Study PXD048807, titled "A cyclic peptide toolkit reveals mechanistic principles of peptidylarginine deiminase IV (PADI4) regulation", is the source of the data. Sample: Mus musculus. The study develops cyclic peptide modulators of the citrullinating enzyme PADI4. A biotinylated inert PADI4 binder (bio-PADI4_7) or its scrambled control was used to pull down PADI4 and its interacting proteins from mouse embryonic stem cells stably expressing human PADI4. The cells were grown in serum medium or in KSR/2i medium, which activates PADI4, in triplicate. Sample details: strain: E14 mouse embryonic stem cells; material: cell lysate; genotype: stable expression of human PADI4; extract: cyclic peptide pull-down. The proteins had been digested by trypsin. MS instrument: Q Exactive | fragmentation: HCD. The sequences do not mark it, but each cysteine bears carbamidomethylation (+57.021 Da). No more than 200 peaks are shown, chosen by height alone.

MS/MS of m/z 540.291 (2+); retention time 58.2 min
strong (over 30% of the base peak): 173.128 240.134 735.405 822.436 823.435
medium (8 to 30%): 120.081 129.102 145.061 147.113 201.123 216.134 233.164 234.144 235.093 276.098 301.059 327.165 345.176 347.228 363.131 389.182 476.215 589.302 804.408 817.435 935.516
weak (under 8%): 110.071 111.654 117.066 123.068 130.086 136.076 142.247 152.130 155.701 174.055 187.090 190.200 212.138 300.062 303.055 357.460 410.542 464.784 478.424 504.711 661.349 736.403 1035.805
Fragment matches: a2 (117.066), y1-H2O (129.102), y1-NH3 (130.086), b2 (145.061), y1 (147.113), internal SL-CO (173.128), internal SL (201.123), y2-H2O (216.134), y2 (234.144), b3-H2O (240.134), internal GW(diox) (276.098), b4-H2O (327.165), b4 (345.176), y3 (347.228), internal SGW(diox) (363.131), internal GW(diox)I (389.182), internal LSGW(diox) (476.215), y5-NH3 (661.349), y6 (735.405), y6+i (736.403), y7 (822.436), y7+i (823.435), y8 (935.516)
ID: GSLSGW(diox)ILSK, 85%
Formula: C48H78N12O16
Calculated mass: 1078.5659 Da
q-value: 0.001
Organism: Mus musculus
Neutral mass: 1078.567 Da
Residues the ladder does not order: G1-S2, G5-I7